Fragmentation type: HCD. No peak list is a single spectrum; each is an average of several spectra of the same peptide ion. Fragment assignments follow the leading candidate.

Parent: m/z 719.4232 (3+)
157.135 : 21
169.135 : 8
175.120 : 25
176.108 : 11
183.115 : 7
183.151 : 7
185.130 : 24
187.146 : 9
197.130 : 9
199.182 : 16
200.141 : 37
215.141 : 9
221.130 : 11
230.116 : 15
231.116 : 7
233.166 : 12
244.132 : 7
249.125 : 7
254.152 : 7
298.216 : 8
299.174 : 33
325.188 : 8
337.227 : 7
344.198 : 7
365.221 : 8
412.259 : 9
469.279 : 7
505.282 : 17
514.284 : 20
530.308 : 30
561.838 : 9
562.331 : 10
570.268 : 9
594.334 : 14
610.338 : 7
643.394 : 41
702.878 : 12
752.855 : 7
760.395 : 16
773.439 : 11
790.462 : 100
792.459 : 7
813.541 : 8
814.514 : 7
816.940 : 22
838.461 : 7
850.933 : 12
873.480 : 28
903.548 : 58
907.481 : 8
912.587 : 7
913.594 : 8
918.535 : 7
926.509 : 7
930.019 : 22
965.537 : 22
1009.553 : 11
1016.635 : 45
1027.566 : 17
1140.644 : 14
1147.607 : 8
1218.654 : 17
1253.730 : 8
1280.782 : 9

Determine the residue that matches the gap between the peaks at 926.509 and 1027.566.
The gap amounts to 101.057; the matching residue is threonine (T) at residue mass 101.048.

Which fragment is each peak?
ion	m/z
y1	175.120
y4	530.308
y5	643.394
y6	790.462
y7	903.548
y8	1016.635
b2	185.130
b5	469.279
b9	926.509
b10	1027.566
b10^2	514.284
b11	1140.644
b12	1253.730
y6-NH3	773.439
b10-H2O	1009.553
b10-H2O^2	505.282
a2	157.135
int. TL-CO	187.146
int. TL-H2O	197.130
int. TL	215.141
int. KQS	344.198

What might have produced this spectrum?
LAGNLKQSNTLLIFINQIR
Probability correct: 99%
Lower-ranked matches: nothing close

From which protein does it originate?
Protein RecA (recA, P0A7G6), residues 179 to 197.

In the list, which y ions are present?
y1, y4, y5, y6, y7 and y8.